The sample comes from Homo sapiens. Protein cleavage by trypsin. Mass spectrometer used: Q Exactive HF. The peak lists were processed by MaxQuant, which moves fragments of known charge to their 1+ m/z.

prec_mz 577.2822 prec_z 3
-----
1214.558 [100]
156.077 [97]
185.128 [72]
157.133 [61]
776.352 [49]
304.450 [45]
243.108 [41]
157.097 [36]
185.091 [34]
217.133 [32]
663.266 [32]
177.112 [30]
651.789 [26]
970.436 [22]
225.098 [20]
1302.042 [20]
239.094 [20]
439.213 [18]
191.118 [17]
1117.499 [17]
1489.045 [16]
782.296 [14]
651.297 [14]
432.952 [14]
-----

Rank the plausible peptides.
LAFPSPFGHLSEGFSH (0.99)

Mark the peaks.
1214.558,y11
156.077,y1
185.128,b2
157.133,a2
776.352,y7
243.108,y2
157.097,int(PS-CO)
185.091,int(PS)
663.266,y6
970.436,y9
225.098,y2-H2O
1117.499,y10
651.297,y12(2+)

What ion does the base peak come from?
m/z: 1214.558 | Ion: y11 | Description: the last 11 residues (PFGHLSEGFSH), charge 1+

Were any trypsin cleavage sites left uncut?
There are none.

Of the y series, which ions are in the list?
y1, y2, y6, y7, y9, y10, y11 and y12.